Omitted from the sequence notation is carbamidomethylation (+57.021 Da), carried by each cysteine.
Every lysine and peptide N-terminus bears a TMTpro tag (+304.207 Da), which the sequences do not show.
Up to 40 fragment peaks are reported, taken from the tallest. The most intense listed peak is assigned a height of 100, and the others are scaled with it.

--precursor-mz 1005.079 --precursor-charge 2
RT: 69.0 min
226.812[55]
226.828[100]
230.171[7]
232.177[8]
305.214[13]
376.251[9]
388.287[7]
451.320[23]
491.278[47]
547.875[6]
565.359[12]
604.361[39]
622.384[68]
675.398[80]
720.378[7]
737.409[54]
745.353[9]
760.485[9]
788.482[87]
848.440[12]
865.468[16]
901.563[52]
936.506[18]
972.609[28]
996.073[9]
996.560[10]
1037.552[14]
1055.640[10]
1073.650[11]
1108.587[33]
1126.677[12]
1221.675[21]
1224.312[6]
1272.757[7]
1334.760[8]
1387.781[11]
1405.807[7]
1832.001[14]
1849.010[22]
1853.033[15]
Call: ADIAIIATAQN(deam)GNK
Probability: 99%
Modified residues: deamidation on N11
Intensity explained: 74%
Backbone bonds with an ion: 13 of 13
Precursor neutral mass: 2008.143 Da
Order not shown by the fragments: none
Fragment assignments: [(451.32, "y1"), (565.36, "y2"), (622.38, "y3"), (737.41, "y4"), (865.47, "y5"), (936.51, "y6"), (1037.55, "y7"), (1108.59, "y8"), (1221.68, "y9"), (1334.76, "y10"), (1405.81, "y11"), (376.25, "b1"), (491.28, "b2"), (604.36, "b3"), (675.40, "b4"), (788.48, "b5"), (901.56, "b6"), (972.61, "b7"), (1073.65, "b8"), (1272.76, "b10"), (1387.78, "b11"), (720.38, "y4-NH3"), (848.44, "y5-NH3"), (1055.64, "b8-H2O"), (1126.68, "b9-H2O"), (760.49, "a5"), (996.07, "prec-H2O 2+"), (996.56, "prec-NH3 2+"), (305.21, "tag ion")]

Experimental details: Enzyme used for proteolysis: trypsin. Analysis was carried out on Orbitrap Fusion Lumos.